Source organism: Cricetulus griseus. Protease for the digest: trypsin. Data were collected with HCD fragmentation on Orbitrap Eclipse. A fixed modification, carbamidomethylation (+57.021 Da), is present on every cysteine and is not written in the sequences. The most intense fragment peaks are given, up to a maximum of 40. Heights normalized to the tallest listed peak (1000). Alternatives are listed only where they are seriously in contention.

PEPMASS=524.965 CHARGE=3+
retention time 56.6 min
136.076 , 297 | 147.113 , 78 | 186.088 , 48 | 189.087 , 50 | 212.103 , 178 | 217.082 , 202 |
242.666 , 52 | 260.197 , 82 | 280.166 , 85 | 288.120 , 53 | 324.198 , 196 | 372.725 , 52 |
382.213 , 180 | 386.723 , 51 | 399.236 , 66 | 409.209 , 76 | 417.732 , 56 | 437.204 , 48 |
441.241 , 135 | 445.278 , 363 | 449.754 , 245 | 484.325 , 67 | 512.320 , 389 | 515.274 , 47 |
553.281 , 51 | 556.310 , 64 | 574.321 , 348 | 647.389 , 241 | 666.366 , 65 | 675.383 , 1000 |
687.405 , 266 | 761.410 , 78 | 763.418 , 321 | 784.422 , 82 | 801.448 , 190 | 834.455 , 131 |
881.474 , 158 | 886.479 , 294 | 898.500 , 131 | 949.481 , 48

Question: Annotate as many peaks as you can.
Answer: 147.11 is y1 +K; 260.20 is y2 +L; 445.28 is y4 +GQ; 574.32 is y5 +E; 687.41 is y6 +L; 801.45 is y7 +N; 898.50 is y8 +P; 449.75 is y8^2; 399.24 is b3 +LRE; 512.32 is b4 +L; 675.38 is b5 +Y; 386.72 is b6^2 +P; 886.48 is b7 +N; 556.31 is y5-18; 784.42 is y7-17; 881.47 is y8-17; 441.24 is y8-17^2; 382.21 is b3-17; 484.33 is a4; 647.39 is a5; 186.09 is int. GQ; 212.10 is int. PN; 136.08 is imm. Y

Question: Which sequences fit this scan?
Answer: LRELYPNLEGQLK
Conf.: 99%
Probable second peptide in the scan: TDAPLMQFK [z=2] - 217.08 is b2; 288.12 is b3; 553.28 is y4; 666.37 is y5; 763.42 is y6; 834.46 is y7; 949.48 is y8